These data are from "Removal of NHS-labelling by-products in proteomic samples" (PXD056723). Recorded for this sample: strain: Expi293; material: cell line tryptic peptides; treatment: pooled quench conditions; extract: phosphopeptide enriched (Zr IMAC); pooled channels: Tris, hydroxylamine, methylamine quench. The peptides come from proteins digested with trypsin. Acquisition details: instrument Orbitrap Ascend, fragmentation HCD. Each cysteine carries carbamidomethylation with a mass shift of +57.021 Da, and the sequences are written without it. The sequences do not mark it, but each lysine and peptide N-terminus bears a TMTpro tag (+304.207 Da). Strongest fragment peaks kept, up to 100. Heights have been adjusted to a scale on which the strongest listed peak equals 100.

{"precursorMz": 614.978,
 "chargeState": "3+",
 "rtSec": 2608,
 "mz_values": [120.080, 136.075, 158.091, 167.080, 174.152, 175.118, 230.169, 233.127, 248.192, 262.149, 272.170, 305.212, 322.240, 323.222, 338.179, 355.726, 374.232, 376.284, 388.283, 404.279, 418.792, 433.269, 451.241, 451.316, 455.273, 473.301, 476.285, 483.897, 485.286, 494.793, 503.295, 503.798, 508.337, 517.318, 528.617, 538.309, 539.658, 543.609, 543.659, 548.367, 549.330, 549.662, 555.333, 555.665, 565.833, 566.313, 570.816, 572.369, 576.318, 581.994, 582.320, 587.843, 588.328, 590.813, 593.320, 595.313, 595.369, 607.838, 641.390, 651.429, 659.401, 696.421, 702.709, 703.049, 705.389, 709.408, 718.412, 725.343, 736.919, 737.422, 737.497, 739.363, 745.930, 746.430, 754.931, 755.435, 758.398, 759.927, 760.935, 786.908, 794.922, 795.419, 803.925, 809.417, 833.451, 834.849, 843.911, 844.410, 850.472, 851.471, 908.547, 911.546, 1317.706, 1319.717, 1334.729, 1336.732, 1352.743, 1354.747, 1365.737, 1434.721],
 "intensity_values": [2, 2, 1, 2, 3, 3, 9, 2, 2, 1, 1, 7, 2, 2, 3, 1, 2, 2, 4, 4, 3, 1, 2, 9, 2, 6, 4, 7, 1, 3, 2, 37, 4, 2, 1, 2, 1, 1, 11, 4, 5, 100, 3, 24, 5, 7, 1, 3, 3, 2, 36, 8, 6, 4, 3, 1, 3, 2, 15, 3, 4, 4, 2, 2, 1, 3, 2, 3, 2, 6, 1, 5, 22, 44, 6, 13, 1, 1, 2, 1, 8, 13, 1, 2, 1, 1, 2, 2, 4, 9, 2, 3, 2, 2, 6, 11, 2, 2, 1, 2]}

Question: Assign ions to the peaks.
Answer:
305.212	tag ion
376.284	a1+
404.279	b1+
451.316	y1+
455.273	y6++
473.301	b2-H3PO4+
494.793	y7-H2O++
503.798	y7++
508.337	y2+
538.309	y8-H3PO4++
572.369	b3-H3PO4+
582.320	parent-H3PO4+++
587.843	y9-H3PO4++
595.369	y3+
696.421	y4+
739.363	b4-H3PO4+

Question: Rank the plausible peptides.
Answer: VS(ph)VS(ph)PGRTSGK (high)

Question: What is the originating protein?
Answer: Serine/arginine repetitive matrix protein 1 (SRRM1, Q8IYB3, Homo sapiens), residues 428 to 438 (shared; other genes: 1).